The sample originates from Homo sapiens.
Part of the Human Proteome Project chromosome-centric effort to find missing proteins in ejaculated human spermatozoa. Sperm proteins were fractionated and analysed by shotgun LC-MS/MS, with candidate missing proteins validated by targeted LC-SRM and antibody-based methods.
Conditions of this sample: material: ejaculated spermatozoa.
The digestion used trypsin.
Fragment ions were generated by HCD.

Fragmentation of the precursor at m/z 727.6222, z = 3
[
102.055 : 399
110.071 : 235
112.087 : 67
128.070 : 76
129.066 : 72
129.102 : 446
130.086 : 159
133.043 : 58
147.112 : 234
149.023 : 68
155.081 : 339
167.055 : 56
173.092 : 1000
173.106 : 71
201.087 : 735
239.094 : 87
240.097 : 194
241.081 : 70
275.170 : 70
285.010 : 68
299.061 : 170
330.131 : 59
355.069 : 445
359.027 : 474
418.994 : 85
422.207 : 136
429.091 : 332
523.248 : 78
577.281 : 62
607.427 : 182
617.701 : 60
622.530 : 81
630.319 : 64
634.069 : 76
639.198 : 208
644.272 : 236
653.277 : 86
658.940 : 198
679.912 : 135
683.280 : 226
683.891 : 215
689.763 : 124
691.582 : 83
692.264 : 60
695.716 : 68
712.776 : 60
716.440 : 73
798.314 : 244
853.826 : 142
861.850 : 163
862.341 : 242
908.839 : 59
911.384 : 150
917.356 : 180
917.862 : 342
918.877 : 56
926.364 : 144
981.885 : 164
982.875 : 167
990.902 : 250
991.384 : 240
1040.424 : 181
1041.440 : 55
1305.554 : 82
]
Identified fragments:
y1 147.11
y4 422.21
y5 523.25
y6 683.28
y7 798.31
y8 911.38
y9 1040.42
y11 1305.55
y11++ 653.28
y14++ 862.34
y15++ 926.36
y16++ 990.90
b2 201.09
b3 330.13
y1-H2O 129.10
y1-NH3 130.09
y11-H2O++ 644.27
y14-NH3++ 853.83
y15-H2O++ 917.36
y15-NH3++ 917.86
y16-H2O++ 981.89
a2 173.09
imm. E 102.06
imm. H 110.07
imm. C(cam) 133.04
Best hit: AEEQC[+57.0215]Q[+0.9840]EHQELDC[+57.0215]TSGMK
Conf.: 50%
Other possibilities: AEEQ[+0.9840]C[+57.0215]QEHQELDC[+57.0215]TSGMK (prob. 50%)
The fragments leave the site open.
Protein's organism: Homo sapiens; Neutral mass: 2179.845 Da